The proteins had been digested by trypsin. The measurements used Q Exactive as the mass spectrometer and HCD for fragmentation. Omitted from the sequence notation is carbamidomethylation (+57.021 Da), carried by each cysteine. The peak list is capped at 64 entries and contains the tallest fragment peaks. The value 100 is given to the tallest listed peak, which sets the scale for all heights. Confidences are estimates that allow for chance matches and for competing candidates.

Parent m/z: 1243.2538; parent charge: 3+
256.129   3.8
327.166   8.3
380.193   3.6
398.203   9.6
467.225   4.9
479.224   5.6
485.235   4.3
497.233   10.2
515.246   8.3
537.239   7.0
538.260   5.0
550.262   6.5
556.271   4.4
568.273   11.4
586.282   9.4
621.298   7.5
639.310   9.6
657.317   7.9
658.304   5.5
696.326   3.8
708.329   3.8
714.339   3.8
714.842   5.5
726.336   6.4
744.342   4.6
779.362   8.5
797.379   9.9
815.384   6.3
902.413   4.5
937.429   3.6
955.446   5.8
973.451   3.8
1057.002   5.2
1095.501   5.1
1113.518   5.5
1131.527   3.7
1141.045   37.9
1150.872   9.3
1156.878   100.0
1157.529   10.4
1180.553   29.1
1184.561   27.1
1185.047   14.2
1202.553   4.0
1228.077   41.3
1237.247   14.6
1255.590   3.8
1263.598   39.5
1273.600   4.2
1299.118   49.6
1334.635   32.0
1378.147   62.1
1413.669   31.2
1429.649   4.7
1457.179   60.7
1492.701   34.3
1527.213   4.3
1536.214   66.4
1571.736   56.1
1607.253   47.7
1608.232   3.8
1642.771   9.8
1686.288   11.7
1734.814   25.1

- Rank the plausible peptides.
    STAPSAAASASASAAASSPAGGGAEALELLEHCGVCRER	very strong

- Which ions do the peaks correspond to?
  y8(2+) 537.239
y10(2+) 658.304
y11(2+) 714.842
y12(2+) 779.362
y19(2+) 1057.002
y21(2+) 1141.045
y22(2+) 1184.561
y23(2+) 1228.077
y24(2+) 1263.598
y25(2+) 1299.118
y26(2+) 1334.635
y27(2+) 1378.147
y28(2+) 1413.669
y29(2+) 1457.179
y30(2+) 1492.701
y31(2+) 1536.214
y32(2+) 1571.736
y33(2+) 1607.253
y34(2+) 1642.771
y35(2+) 1686.288
y36(2+) 1734.814
y36(3+) 1156.878
y37(3+) 1180.553
b6 515.246
b7 586.282
b8 657.317
b10 815.384
b11 902.413
b12 973.451
b14 1131.527
b15 1202.553
b16 1273.600
y31-H2O(2+) 1527.213
b6-H2O 497.233
b7-H2O 568.273
b8-H2O 639.310
b9-H2O 726.336
b10-H2O 797.379
b12-H2O 955.446
b14-H2O 1113.518
b16-H2O 1255.590
b18-H2O 1429.649
precursor-H2O(3+) 1237.247
internal APS 256.129
internal APSA 327.166
internal LEH 380.193
internal PSAAA 398.203
internal PSAAAS 485.235